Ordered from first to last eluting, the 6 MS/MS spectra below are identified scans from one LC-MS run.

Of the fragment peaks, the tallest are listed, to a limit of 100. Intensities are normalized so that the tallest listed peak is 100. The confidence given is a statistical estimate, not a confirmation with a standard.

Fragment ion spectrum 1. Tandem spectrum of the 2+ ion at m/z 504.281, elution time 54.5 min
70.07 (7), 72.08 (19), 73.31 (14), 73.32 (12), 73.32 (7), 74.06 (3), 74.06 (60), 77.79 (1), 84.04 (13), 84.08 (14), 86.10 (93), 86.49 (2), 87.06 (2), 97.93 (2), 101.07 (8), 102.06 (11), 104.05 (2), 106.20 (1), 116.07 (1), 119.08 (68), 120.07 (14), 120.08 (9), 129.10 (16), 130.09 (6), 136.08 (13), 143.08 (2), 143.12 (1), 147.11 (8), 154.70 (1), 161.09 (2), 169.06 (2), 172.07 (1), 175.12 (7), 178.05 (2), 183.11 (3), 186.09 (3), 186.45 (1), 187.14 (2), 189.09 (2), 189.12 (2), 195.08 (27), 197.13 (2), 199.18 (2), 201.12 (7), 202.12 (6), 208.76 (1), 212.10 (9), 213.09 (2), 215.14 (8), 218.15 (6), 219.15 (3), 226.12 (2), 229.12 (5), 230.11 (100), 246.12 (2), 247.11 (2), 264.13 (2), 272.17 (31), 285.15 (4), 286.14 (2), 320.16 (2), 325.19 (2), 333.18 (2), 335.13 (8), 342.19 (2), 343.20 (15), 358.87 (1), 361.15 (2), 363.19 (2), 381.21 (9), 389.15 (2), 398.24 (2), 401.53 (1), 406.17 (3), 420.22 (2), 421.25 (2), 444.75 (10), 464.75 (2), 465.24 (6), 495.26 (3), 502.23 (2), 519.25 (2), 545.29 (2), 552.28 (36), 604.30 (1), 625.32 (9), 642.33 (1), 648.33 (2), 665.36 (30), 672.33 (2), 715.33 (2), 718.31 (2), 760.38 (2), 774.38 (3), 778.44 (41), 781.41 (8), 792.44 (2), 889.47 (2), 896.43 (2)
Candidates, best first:
#1 TQLIGNYAK [confident, 99%]
Labelled peaks: 74.06 [a1] | 84.04 [imm. Q-NH3] | 84.08 [imm. K-NH3] | 86.10 [imm. L/I] | 87.06 [imm. N] | 101.07 [imm. Q] | 129.10 [y1-H2O] | 130.09 [y1-NH3] | 136.08 [imm. Y] | 147.11 [y1] | 172.07 [internal GN] | 201.12 [y2-NH3] | 202.12 [a2] | 212.10 [b2-H2O] | 213.09 [b2-NH3] | 218.15 [y2] | 230.11 [b2] | 285.15 [internal IGN] | 333.18 [y6²⁺] | 335.13 [internal GNY] | 343.20 [b3] | 381.21 [y3] | 398.24 [internal LIGN] | 406.17 [internal GNYA] | 495.26 [y4] | 552.28 [y5] | 648.33 [y6-NH3] | 665.36 [y6] | 778.44 [y7] | 889.47 [y8-NH3]

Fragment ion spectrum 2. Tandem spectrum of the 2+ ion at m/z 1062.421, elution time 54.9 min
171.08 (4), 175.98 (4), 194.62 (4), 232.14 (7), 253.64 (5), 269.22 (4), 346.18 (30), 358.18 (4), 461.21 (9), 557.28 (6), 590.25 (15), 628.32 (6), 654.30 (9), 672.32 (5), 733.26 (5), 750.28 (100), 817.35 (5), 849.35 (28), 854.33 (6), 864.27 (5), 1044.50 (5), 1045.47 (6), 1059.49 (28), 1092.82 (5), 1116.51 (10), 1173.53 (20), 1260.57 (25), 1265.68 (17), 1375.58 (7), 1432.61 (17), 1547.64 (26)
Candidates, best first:
#1 SGASGGC(cam)N(deam)GDSGGPLVC(cam)EDNGR [confident, 99%]
Labelled peaks: 232.14 [y2] | 346.18 [y3] | 461.21 [y4] | 590.25 [y5] | 733.26 [y6-NH3] | 750.28 [y6] | 849.35 [y7] | 854.33 [y16²⁺] | 864.27 [b10] | 1059.49 [y9] | 1116.51 [y10] | 1173.53 [y11] | 1260.57 [y12] | 1375.58 [y13] | 1432.61 [y14] | 1547.64 [y15]

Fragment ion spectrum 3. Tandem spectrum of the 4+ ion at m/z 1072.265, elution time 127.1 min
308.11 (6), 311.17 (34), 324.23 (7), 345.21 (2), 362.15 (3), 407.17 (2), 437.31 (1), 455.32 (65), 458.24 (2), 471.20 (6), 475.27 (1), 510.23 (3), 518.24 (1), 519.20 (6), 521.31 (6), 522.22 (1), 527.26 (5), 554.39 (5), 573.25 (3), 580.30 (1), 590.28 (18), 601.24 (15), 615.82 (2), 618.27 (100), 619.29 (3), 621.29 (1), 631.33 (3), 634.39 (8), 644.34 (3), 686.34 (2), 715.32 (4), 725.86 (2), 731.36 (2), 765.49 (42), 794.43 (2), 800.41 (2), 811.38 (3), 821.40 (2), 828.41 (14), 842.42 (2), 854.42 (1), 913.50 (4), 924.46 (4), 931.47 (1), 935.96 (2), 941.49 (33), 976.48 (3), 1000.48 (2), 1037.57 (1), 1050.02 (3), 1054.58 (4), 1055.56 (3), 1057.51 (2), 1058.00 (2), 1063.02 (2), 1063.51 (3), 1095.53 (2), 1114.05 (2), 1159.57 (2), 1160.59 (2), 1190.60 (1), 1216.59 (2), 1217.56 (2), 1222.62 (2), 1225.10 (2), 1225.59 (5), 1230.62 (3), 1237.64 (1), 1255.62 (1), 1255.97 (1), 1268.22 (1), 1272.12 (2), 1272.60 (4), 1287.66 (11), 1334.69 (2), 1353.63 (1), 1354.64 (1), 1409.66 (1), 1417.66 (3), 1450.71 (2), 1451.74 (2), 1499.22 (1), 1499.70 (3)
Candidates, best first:
#1 DRFVIYHLDAPGQETGAENLSNDYQYPTINELADMVGK with an M+2 precursor [probable, 85%]
Labelled peaks: 580.30 [b9²⁺] | 615.82 [b10²⁺] | 644.34 [y12²⁺] | 725.86 [y13²⁺] | 794.43 [b6] | 821.40 [b14²⁺] | 931.47 [b7] | 935.96 [b17²⁺] | 976.48 [y9] | 1000.48 [b18²⁺] | 1057.51 [b19²⁺] | 1114.05 [b20²⁺] | 1159.57 [b9] | 1190.60 [y11] | 1230.62 [b10] | 1287.66 [y12] | 1353.63 [b24²⁺] | 1417.66 [b25²⁺] | 1450.71 [y13]

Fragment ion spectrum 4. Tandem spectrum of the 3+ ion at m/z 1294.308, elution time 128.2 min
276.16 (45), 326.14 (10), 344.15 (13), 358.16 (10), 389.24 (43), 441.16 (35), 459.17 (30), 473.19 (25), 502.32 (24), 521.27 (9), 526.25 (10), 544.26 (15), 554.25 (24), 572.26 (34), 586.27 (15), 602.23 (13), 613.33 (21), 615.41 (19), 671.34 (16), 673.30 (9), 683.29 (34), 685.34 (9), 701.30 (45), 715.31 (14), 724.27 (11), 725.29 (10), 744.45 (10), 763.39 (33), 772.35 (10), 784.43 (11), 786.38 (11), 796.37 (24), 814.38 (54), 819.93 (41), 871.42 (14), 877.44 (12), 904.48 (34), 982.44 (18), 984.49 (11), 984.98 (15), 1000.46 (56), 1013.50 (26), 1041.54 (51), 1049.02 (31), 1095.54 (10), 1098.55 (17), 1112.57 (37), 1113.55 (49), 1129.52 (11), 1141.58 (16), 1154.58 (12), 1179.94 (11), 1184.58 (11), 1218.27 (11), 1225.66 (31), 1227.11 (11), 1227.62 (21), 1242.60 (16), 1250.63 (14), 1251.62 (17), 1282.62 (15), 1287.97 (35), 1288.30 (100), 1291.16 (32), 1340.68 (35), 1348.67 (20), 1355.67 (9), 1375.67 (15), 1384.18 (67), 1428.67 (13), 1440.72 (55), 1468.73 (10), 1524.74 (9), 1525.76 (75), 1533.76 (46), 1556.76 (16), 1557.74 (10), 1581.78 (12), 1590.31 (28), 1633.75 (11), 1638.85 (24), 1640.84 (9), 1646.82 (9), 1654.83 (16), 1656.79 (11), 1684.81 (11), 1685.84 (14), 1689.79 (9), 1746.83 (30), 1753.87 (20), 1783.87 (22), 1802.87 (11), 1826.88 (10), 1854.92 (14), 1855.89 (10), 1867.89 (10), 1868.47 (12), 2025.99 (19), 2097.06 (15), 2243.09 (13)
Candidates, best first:
#1 EVDDLELWIADKEQVAGSQDIGQDLAHC(cam)ELLIEK with an M+1 precursor [confident, 99%]
Labelled peaks: 276.16 [y2] | 326.14 [b3-H2O] | 344.15 [b3] | 358.16 [internal DLE] | 389.24 [y3] | 441.16 [b4-H2O] | 459.17 [b4] | 473.19 [internal DDLE] | 502.32 [y4] | 521.27 [y8²⁺] | 544.26 [a5] | 554.25 [b5-H2O] | 572.26 [b5] | 613.33 [y10²⁺] | 615.41 [y5] | 673.30 [a6] | 683.29 [b6-H2O] | 701.30 [b6] | 744.45 [y6] | 763.39 [y13²⁺] | 796.37 [b7-H2O] | 814.38 [b7] | 819.93 [y14²⁺] | 877.44 [y15²⁺] | 904.48 [y7] | 982.44 [b8-H2O] | 984.98 [y17²⁺] | 1000.46 [b8] | 1013.50 [y18²⁺] | 1041.54 [y8] | 1049.02 [y19²⁺] | 1095.54 [b9-H2O] | 1098.55 [y20²⁺] | 1112.57 [y9] | 1113.55 [b9] | 1184.58 [b10] | 1225.66 [y10] | 1227.11 [y22²⁺] | 1227.62 [y22²⁺+i] | 1282.62 [y23-NH3²⁺] | 1287.97 [prec-H2O³⁺] | 1288.30 [prec-NH3³⁺] | 1291.16 [y23²⁺] | 1340.68 [y11] | 1348.67 [y24²⁺] | 1375.67 [b25-H2O²⁺] | 1384.18 [y25²⁺] | 1440.72 [y26²⁺] | 1468.73 [y12] | 1524.74 [y27-H2O²⁺] | 1525.76 [y13] | 1533.76 [y27²⁺] | 1556.76 [b13] | 1581.78 [y28-NH3²⁺] | 1590.31 [y28²⁺] | 1638.85 [y14] | 1654.83 [y29²⁺] | 1684.81 [b14] | 1689.79 [b30²⁺] | 1753.87 [y15] | 1783.87 [b15] | 1802.87 [b32²⁺] | 1854.92 [b16] | 2025.99 [y18]

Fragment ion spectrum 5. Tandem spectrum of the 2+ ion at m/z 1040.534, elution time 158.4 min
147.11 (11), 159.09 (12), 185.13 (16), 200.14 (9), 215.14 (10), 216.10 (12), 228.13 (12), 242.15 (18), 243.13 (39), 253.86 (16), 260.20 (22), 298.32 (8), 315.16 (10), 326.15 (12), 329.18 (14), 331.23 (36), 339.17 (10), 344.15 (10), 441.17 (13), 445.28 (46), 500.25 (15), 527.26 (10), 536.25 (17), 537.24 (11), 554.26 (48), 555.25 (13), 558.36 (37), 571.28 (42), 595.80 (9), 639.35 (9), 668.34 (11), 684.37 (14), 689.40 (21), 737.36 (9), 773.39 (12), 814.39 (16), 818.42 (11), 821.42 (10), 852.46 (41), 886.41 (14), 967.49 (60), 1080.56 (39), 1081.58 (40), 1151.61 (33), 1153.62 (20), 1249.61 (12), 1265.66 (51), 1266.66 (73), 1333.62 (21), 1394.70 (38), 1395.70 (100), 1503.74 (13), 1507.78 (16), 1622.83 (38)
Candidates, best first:
#1 IAGSQNLENAIDYMLNALK with an M+2 precursor [confident, 99%]
Labelled peaks: 147.11 [y1] | 185.13 [b2] | 200.14 [internal NL-CO] | 215.14 [internal LE-CO] | 216.10 [internal SQ] | 228.13 [internal NL] | 242.15 [b3] | 243.13 [internal LE] | 260.20 [y2] | 329.18 [b4] | 331.23 [y3] | 445.28 [y4] | 554.26 [b6-NH3] | 558.36 [y5] | 571.28 [b6] | 684.37 [b7] | 689.40 [y6] | 852.46 [y7] | 967.49 [y8] | 1151.61 [y10] | 1265.66 [y11] | 1266.66 [y11+i] | 1394.70 [y12] | 1395.70 [y12+i] | 1507.78 [y13]

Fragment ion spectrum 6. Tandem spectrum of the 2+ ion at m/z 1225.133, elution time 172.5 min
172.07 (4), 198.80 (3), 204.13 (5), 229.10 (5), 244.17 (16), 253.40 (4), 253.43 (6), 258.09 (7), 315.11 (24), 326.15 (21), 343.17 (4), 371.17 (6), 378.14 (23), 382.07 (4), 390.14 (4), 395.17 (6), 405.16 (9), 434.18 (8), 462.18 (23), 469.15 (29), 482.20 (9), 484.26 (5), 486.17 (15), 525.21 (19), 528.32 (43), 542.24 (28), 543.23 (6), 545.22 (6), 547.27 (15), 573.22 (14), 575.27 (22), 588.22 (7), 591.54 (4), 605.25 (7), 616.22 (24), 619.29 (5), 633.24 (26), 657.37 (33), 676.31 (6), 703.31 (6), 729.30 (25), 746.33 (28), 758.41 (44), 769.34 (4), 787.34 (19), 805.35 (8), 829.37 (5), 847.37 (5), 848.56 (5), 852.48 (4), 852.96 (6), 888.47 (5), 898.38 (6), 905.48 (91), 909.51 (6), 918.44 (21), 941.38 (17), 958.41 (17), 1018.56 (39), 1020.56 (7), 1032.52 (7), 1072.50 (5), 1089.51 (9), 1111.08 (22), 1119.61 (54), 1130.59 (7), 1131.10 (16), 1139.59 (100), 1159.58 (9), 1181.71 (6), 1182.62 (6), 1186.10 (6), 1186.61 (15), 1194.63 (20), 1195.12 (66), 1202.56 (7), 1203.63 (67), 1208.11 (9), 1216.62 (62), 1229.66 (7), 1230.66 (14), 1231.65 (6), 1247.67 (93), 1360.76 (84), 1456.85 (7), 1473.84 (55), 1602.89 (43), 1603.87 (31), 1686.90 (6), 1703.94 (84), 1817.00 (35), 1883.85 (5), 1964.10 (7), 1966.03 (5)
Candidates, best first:
#1 (carb)-QGPC(cam)FLTELIQTIFTEQRPK [probable, 90%]
Labelled peaks: 172.07 [b1] | 229.10 [b2] | 244.17 [y2] | 258.09 [internal PC(cam)] | 315.11 [internal GPC(cam)] | 326.15 [b3] | 405.16 [internal PC(cam)F] | 462.18 [internal GPC(cam)F] | 469.15 [b4-NH3] | 486.17 [b4] | 528.32 [y4] | 605.25 [a5] | 616.22 [b5-NH3] | 619.29 [internal PC(cam)FLT] | 633.24 [b5] | 657.37 [y5] | 729.30 [b6-NH3] | 746.33 [b6] | 758.41 [y6] | 829.37 [b7-H2O] | 847.37 [b7] | 852.48 [y14²⁺] | 905.48 [y7] | 958.41 [b8-H2O] | 1018.56 [y8] | 1089.51 [b9] | 1111.08 [y18²⁺] | 1119.61 [y9] | 1130.59 [y19-H2O²⁺] | 1131.10 [y19-NH3²⁺] | 1139.59 [y19²⁺] | 1216.62 [prec-NH3²⁺] | 1229.66 [y10-H2O] | 1230.66 [y10-NH3] | 1247.67 [y10] | 1360.76 [y11] | 1473.84 [y12] | 1602.89 [y13] | 1686.90 [y14-NH3] | 1703.94 [y14] | 1817.00 [y15] | 1964.10 [y16]

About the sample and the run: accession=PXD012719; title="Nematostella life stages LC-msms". This sample is of Nematostella vectensis origin. Proteolytic enzyme: trypsin. For these measurements the instrument was Q Exactive and fragmentation was done by HCD.